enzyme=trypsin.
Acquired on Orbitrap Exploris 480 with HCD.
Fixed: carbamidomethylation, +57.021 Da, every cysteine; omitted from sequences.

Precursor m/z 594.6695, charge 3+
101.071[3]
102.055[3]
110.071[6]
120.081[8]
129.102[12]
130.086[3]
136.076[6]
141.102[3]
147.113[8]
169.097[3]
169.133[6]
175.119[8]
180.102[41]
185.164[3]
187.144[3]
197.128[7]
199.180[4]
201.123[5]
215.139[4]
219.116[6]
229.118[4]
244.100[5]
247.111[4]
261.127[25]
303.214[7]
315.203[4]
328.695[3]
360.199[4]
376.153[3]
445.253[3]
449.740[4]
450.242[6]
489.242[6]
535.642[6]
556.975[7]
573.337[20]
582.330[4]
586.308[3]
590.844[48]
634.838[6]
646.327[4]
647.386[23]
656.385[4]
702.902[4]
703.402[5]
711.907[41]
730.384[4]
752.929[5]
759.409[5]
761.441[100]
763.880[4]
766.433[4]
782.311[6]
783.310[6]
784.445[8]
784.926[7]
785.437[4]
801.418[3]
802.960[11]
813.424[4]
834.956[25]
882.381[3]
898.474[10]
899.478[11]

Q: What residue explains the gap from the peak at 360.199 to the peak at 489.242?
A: Observed 129.043, residue mass 129.043, matched to glutamate (E).

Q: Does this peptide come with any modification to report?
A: Modified: yes (oxidation on M2).

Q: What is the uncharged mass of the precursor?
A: 1780.987 Da, which is the difference m/z − 1.00728 multiplied by 3.

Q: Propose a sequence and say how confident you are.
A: IM[Oxidation]VELPGIKEPERVR - 99%

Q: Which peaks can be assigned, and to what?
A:
- y1, 175.119
- y5, 656.385
- y5 2+, 328.695
- y10 2+, 590.844
- y11 2+, 647.386
- y12 2+, 711.907
- y13 2+, 761.441
- y14 2+, 834.956
- y14 3+, 556.975
- b2, 261.127
- b3, 360.199
- b4, 489.242
- y10-NH3 2+, 582.330
- y12-H2O 2+, 702.902
- y13-NH3 2+, 752.929
- y14-CH4SO 2+, 802.960
- b2-CH4SO, 197.128
- precursor-CH4SO 3+, 573.337
- int VE-CO, 201.123
- int M[Oxidation]V-CO, 219.116
- int VE, 229.118
- int M[Oxidation]V, 247.111
- int M[Oxidation]VE, 376.153
- E immonium, 102.055
- y12-H2O 2+ 13C, 703.402
Probably co-isolated: HLGPDM[Oxidation]DVPAGDIGVGGR, charge 3, m/z 593.62; its peaks: y5 445.253, y8 730.384, b7 782.311, y9 801.418, y10 898.474